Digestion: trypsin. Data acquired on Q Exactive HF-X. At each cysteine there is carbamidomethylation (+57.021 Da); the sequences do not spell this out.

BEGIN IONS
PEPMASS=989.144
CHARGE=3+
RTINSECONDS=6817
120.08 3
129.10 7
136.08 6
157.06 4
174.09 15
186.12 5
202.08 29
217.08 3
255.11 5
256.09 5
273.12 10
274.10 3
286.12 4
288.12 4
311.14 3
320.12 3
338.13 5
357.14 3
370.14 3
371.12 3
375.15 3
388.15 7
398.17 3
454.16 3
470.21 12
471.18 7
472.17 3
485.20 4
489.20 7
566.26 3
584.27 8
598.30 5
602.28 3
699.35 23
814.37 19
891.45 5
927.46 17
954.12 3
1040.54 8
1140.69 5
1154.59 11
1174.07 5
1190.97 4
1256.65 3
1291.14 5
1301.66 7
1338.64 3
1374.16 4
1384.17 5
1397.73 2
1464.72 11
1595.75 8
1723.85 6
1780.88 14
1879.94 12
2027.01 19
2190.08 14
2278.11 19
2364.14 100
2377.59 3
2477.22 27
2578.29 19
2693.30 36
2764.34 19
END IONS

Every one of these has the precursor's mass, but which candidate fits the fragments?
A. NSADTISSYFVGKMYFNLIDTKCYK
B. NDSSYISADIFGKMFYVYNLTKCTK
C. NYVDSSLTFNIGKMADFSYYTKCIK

Option A.

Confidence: very high
Identified fragments: F immonium (120.08), y1-H2O (129.10), Y immonium (136.08), a2 (174.09), int(GK) (186.12), b2 (202.08), int(DT) (217.08), b3-H2O (255.11), b3-NH3 (256.09), b3 (273.12), int(SAD) (274.10), int(ADT) (288.12), int(YF) (311.14), int(SSY-H2O) (320.12), int(SSY) (338.13), b4-H2O (370.14), b4-NH3 (371.12), int(SADT) (375.15), b4 (388.15), int(SYF) (398.17), y3 (470.21), b5-H2O (471.18), b5-NH3 (472.17), int(SSYF) (485.20), b5 (489.20), b6-H2O (584.27), y4 (598.30), b6 (602.28), y5 (699.35), y6 (814.37), y7 (927.46), y8 (1040.54), y9 (1154.59), y19-NH3(2+) (1174.07), y10 (1301.66), y22-NH3(2+) (1338.64), y23-NH3(2+) (1374.16), y11 (1464.72), y12 (1595.75), y13 (1723.85), y14 (1780.88), y15 (1879.94), y16 (2027.01), y17 (2190.08), y19 (2364.14), y20 (2477.22), y21 (2578.29), y22 (2693.30), y23 (2764.34)